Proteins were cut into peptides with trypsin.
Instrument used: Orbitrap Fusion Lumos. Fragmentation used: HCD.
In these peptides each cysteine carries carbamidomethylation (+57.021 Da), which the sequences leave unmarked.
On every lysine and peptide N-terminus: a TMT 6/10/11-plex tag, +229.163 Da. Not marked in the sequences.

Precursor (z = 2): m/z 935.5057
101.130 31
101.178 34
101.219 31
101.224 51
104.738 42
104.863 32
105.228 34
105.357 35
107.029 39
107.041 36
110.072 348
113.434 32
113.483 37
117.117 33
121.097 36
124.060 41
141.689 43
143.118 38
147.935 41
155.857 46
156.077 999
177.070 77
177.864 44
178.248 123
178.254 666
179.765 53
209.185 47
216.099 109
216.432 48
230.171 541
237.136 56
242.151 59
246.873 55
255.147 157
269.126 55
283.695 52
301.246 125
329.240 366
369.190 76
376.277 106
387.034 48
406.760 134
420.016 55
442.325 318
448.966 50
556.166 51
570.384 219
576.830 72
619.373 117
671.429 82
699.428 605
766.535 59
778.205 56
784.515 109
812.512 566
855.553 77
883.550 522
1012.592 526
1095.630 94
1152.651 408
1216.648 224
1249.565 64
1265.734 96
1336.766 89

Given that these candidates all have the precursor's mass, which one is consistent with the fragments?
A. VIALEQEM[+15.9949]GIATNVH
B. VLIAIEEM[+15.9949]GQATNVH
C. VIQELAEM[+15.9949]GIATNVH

C, namely VIQELAEM[+15.9949]GIATNVH. The counts of b and y ions that match are 8 for A, 5 for B and 11 for C.

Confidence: 99%
Annotation:
156.08,y1
255.15,y2
369.19,y3
329.24,b1
442.33,b2
570.38,b3
699.43,b4
812.51,b5
883.55,b6
1012.59,b7
1216.65,b9
237.14,y2-H2O
1095.63,b8-CH4SO
1152.65,b9-CH4SO
1265.73,b10-CH4SO
1336.77,b11-CH4SO
301.25,a1
671.43,a4
784.52,a5
855.55,a6
216.10,int(TN)
242.15,int(IQ)
110.07,immonium H
230.17,cleaved tag